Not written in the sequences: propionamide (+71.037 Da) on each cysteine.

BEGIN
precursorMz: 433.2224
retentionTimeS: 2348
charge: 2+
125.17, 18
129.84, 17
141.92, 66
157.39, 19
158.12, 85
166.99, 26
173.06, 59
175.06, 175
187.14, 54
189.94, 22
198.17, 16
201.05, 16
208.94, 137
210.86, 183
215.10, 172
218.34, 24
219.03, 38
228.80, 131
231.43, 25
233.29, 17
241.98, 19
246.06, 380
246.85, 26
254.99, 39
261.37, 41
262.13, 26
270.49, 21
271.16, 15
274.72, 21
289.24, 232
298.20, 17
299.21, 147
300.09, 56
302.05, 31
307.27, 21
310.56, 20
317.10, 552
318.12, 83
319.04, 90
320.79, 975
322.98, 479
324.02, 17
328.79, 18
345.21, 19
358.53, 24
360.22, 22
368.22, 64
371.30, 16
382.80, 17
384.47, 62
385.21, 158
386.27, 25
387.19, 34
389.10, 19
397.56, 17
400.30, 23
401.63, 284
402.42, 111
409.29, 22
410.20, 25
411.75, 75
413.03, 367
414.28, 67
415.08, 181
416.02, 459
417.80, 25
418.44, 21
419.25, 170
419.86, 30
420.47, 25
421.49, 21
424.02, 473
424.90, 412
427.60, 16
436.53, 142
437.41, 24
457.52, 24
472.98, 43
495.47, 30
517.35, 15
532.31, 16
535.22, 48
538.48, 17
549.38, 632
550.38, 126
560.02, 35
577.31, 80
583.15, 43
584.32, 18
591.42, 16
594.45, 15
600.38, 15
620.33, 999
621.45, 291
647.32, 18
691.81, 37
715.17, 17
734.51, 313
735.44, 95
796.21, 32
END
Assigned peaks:
m/z 175.06: y1 +R
m/z 549.38: y4 +IFN
m/z 620.33: y5 +A
m/z 734.51: y6 +N
m/z 246.06: b2 +MN
m/z 317.10: b3 +A
m/z 577.31: b5 +IF
m/z 158.12: y1-NH3
m/z 419.25: y3-NH3
m/z 299.21: b3-H2O
m/z 289.24: y2 or a3
m/z 424.02: parent-H2O++
m/z 550.38: y4 isotope
m/z 621.45: y5 isotope
m/z 735.44: y6 isotope
Candidates, best first:
1. MNAIFNR, near certain, 99%
PTMs: none | Theoretical neutral mass: 864.4276 Da | Bond coverage: 5 of 6 | Source protein: Nitroreductase family protein (CPZ25_002615, A0A4P9C4L3) | Order taken from the database: I4-F5

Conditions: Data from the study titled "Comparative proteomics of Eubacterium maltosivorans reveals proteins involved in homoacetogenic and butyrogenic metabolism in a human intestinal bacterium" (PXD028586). Organism: Eubacterium maltosivorans. Cells harvested at late exponential phase; in-stage-tip preparation with DTT reduction, acrylamide alkylation, on-tip trypsin digestion on C18 membranes; nanoLC-MS/MS on an LTQ-Orbitrap XL. Conditions of this sample: material: cells; time: late exponential phase. The protease used was trypsin. Fragmentation: CID. Fragment tolerance: 0.5 m/z.